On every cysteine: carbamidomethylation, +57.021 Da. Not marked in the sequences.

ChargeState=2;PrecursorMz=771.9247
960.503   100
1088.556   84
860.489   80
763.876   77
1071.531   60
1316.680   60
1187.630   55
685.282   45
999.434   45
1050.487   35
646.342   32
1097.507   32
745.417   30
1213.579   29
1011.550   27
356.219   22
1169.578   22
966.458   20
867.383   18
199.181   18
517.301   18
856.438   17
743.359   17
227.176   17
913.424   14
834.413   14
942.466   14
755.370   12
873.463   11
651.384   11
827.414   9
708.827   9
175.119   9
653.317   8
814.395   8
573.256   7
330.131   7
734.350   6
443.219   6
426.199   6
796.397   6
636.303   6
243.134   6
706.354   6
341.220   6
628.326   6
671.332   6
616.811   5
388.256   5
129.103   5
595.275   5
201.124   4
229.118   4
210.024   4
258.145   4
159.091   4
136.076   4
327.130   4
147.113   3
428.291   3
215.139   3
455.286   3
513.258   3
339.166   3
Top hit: LLEVQSQVEELQK - 0.99
Mods: none; Molecular formula: C67H115N17O24; Precursor error: +3.1 ppm; Intensity explained: 47%; Backbone bonds with an ion: 10 of 12; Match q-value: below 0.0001; Protein's organism: Homo sapiens; Measured neutral mass: 1541.835 Da; Order not fixed by the main ion series: L11-Q12
Marked peaks: 960.503 (y8); 1088.556 (y9); 1071.531 (y9-NH3); 1316.680 (y11); 1187.630 (y10); 646.342 (y5); 745.417 (y6); 356.219 (b3); 199.181 (a2); 517.301 (y4); 856.438 (y7-NH3); 227.176 (b2); 873.463 (y7); 243.134 (int. LE); 628.326 (y5-H2O); 388.256 (y3); 129.103 (y1-H2O); 201.124 (int. EV-CO); 229.118 (int. EV); 258.145 (y2-NH3); 147.113 (y1); 215.139 (int. LE-CO); 455.286 (b4)

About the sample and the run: Species listed for the study: Homo sapiens and Toxoplasma gondii RH. The sample: strain: RH AP2XII-1 mAID / AP2XI-2 mAID; material: infected human foreskin fibroblast cells; genotype: AP2XII-1 and AP2XI-2 conditional double knockdown (auxin-inducible degron); treatment: indole-3-acetic acid (AP2 depletion); time: 48 h; medium: DMEM with 10% fetal bovine serum. The protease here was trypsin. Data acquired on Q Exactive HF.